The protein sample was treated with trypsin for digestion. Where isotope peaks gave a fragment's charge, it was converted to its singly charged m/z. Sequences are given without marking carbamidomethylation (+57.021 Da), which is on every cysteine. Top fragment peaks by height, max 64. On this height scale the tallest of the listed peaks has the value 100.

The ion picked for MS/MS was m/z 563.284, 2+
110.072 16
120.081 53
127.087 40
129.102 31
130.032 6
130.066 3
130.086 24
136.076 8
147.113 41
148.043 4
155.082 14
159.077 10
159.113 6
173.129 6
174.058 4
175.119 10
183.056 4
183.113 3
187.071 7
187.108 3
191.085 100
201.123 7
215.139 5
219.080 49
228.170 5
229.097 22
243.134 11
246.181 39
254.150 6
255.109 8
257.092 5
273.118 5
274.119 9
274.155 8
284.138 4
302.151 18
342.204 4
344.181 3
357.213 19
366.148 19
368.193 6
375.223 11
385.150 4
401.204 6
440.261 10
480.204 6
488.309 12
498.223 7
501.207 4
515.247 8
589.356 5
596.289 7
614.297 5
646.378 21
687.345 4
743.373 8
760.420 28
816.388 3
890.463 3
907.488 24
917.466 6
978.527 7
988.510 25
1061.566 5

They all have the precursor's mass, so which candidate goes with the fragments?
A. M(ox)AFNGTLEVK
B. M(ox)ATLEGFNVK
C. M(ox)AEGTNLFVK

The peptide is M(ox)AFNGTLEVK (A). Matching b and y ions: 11 for A, 5 for B and 5 for C.

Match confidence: very strong, 99%
Peak assignments:
- a2, 191.085
- immonium F, 120.081
- b2, 219.080
- y1, 147.113
- y2, 246.181
- y1-H2O, 129.102
- y7, 760.420
- y1-NH3, 130.086
- y8, 907.488
- y6, 646.378
- b3, 366.148
- y3-H2O, 357.213
- b3-CH4SO, 302.151
- b2-CH4SO, 155.082
- y4, 488.309
- y3, 375.223
- LE internal, 243.134
- GT internal, 159.077
- NGT-H2O internal, 255.109
- y9, 978.527
- GTLE internal, 401.204
- y2-H2O, 228.170
- NGT internal, 273.118
- y5, 589.356
- TL internal, 215.139
- LEV internal, 342.204
- b7-CH4SO, 687.345
- b8-CH4SO, 816.388
- y8-NH3, 890.463
- TLE internal, 344.181